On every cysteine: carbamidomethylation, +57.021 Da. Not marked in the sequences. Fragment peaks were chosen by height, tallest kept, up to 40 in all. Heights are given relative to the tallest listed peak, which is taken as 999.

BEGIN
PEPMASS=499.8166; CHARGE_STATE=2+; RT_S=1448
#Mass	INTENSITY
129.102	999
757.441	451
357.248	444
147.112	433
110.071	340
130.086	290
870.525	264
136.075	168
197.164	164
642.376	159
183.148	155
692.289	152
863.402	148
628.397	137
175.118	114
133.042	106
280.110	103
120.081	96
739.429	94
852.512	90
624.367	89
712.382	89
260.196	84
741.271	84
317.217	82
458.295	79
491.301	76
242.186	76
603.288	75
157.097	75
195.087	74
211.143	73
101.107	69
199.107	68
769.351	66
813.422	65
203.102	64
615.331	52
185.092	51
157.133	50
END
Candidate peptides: {"KIEGLTPLK": "98%"}
Elemental formula: C46H83N11O13; Calculated monoisotopic mass: 997.6172 Da; Precursor error: +1.5 ppm; Matched intensity: 65%; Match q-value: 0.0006; Protein match: Bleomycin hydrolase (LOC116295917, A0A6P8I4L2); Position in protein: 249-257; Order not shown by the fragments: G4-L5
Marked peaks:
m/z 129.10: y1-H2O
m/z 757.44: y7
m/z 357.25: y3
m/z 147.11: y1
m/z 130.09: y1-NH3
m/z 870.53: y8
m/z 642.38: b6
m/z 183.15: internal PL-CO
m/z 628.40: y6
m/z 739.43: b7
m/z 852.51: b8
m/z 624.37: b6-H2O
m/z 260.20: y2
m/z 458.30: y4
m/z 491.30: precursor-NH3^2
m/z 242.19: b2
m/z 211.14: internal PL
m/z 101.11: a1
m/z 199.11: internal TP

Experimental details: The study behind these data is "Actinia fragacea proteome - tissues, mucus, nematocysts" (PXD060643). Biological source: Actinia fragacea. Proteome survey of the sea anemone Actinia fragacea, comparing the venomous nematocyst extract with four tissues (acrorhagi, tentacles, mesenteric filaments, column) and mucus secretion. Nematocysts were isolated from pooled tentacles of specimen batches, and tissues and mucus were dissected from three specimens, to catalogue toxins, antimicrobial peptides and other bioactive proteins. Sample details: extract: SDT buffer protein extract, trypsin digest. Proteins were proteolysed with trypsin. The spectra were recorded on Q Exactive HF.